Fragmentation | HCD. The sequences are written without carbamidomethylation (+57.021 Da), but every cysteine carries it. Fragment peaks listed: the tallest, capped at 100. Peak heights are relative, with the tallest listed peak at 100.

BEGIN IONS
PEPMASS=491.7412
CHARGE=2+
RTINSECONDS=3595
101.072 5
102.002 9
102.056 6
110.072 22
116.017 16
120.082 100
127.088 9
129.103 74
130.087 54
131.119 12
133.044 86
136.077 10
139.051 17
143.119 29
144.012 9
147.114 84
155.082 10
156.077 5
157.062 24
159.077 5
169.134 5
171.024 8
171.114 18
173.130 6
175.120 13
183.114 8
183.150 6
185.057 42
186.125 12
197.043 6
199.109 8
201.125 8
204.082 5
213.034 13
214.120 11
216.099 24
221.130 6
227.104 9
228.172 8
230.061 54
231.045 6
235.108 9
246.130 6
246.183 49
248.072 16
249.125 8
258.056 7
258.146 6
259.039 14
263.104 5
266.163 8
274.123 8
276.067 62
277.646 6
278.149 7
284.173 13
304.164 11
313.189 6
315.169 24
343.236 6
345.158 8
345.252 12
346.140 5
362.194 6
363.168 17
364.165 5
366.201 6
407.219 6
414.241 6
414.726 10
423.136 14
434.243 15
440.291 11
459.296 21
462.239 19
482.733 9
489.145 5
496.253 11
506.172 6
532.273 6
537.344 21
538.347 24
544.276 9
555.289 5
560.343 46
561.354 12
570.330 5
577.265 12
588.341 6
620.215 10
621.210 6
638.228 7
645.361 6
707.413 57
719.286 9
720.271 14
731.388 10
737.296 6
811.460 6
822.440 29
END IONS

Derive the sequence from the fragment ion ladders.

The uncharged mass of the precursor at m/z 491.7412 (2+) is 981.468 Da.

Reading from the C-terminal end, the y series starts at water plus a proton (19.018):
y1 147.114: +128.096 = K
y2 246.183: +99.069 = V
y3 345.252: +99.069 = V
y4 459.296: +114.044 = N
y5 560.343: +101.047 = T
y6 707.413: +147.070 = F
y7 822.440: +115.027 = D
Whole peptide (MH+) minus the last y ion: 160.04 = C(+57.02)

The b ladder begins at 1.007 (a proton) and is read from the N-terminus:
b2 276.067: +275.060 = a gap that may be C(+57.02) + D (this step gives no order)
b3 423.136: +147.069 = F
b5 638.228: +215.092 = a gap that may be N + T, or Q + S (this step gives no order)
b6 737.296: +99.068 = V
MH+ minus water minus the last b ion: 227.17 = a gap that may be K + V (this step gives no order)

CDFTNVVK is the matched peptide, and its calculated mass is 981.459 Da.

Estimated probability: 99%
Assigned peaks: 147.114 (y1), 246.183 (y2), 345.252 (y3), 459.296 (y4), 560.343 (y5), 707.413 (y6), 822.440 (y7), 276.067 (b2), 423.136 (b3), 638.228 (b5), 737.296 (b6), 129.103 (y1-H2O), 130.087 (y1-NH3), 228.172 (y2-H2O), 258.056 (b2-H2O), 506.172 (b4-H2O), 620.215 (b5-H2O), 719.286 (b6-H2O), 720.271 (b6-NH3), 133.044 (a1), 248.072 (a2), 482.733 (precursor-H2O 2+), 186.125 (internal NV-CO), 214.120 (internal NV), 216.099 (internal TN), 221.130 (internal FT-CO), 235.108 (internal DF-CO), 249.125 (internal FT), 263.104 (internal DF), 313.189 (internal NVV), 315.169 (internal TNV), 345.158 (internal FTN-H2O), 363.168 (internal FTN), 462.239 (internal FTNV), 120.082 (F immonium)